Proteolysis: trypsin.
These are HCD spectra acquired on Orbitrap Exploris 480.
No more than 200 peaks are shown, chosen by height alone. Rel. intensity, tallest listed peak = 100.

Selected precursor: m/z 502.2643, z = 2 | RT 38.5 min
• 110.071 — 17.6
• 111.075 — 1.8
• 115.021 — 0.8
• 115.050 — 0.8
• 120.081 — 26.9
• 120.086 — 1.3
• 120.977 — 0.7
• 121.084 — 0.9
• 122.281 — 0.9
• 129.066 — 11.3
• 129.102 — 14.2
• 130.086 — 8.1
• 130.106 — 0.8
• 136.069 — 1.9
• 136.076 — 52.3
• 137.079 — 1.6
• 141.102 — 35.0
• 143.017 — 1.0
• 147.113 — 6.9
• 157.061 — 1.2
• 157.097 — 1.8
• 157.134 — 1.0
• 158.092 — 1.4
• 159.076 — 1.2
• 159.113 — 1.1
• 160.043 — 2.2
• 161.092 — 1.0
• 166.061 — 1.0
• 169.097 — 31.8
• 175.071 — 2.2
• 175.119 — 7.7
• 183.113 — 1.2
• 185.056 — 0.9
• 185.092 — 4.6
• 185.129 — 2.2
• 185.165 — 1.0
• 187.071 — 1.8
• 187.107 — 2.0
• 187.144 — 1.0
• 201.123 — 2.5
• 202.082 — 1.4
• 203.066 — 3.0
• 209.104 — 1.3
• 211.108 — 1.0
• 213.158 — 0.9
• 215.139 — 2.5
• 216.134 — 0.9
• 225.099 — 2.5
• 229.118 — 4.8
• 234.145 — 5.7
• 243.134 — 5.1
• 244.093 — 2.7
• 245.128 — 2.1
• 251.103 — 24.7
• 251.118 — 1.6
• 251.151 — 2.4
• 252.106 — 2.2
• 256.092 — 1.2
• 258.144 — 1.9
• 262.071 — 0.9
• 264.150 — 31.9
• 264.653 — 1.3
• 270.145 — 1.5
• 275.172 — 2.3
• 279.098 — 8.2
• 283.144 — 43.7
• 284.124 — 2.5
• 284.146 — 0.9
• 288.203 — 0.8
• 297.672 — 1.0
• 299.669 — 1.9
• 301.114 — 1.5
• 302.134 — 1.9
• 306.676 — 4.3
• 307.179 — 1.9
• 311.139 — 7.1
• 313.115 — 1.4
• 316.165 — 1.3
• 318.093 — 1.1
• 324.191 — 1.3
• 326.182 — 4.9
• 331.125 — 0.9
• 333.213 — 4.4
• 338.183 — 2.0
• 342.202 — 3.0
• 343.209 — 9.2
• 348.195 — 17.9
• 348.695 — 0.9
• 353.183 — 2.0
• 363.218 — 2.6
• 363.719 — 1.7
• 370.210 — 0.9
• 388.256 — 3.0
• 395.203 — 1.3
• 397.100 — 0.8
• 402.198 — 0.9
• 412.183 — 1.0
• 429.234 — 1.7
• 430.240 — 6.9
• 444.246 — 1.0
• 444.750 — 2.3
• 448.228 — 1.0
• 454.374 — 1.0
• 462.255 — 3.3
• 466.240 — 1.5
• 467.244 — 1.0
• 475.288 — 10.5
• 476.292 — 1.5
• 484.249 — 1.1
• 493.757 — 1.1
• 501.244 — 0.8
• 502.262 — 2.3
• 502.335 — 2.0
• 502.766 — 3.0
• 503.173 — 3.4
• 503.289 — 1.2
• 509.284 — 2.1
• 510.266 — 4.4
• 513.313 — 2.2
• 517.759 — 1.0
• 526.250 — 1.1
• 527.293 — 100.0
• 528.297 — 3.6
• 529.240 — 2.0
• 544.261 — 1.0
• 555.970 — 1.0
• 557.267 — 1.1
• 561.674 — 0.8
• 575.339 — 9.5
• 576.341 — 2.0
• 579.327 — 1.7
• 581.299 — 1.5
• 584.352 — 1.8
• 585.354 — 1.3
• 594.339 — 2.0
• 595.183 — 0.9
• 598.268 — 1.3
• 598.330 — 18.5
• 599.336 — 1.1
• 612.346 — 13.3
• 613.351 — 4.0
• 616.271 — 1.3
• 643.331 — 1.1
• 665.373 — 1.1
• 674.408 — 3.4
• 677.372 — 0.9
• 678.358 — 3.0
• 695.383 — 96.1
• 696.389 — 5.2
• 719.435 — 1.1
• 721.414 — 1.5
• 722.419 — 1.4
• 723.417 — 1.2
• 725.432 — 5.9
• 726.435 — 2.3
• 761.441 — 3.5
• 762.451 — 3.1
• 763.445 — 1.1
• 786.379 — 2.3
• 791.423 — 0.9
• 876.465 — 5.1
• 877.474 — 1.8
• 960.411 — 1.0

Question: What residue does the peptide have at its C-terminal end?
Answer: K, that is, lysine.

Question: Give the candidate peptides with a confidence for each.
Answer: DYLHSLGAK, confident

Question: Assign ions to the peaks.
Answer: 136.076 is imm. Y, 251.103 is a2, 110.071 is imm. H, 129.102 is y1-H2O, 612.346 is y6, 475.288 is y5, 279.098 is b2, 130.086 is y1-NH3, 147.113 is y1, 725.432 is y7, 306.676 is y6^2+, 613.351 is y6 13C, 388.256 is y4, 363.218 is y7^2+, 201.123 is y2-NH3, 726.435 is y7 13C, 275.172 is y3, 786.379 is b7, 444.750 is y8^2+, 502.262 is parent^2+, 252.106 is a2 13C, 529.240 is b4, 594.339 is y6-H2O, 338.183 is int LHS, 307.179 is y6^2+ 13C, 258.144 is y3-NH3, 111.075 is imm. H 13C, 363.719 is y7^2+ 13C, 137.079 is imm. Y 13C, 476.292 is y5 13C, 616.271 is b5, 598.268 is b5-H2O, 395.203 is int HSLG, 297.672 is y6-H2O^2+, 501.244 is a4, 130.106 is y1-H2O 13C
Apparently also in the isolation window: IEVWDHHAPQLR, charge 3, m/z 500.93; its peaks: 175.119 is y1, 243.134 is b2, 288.203 is y2, 342.202 is b3, 513.313 is y4, 584.352 is y5, 721.414 is y6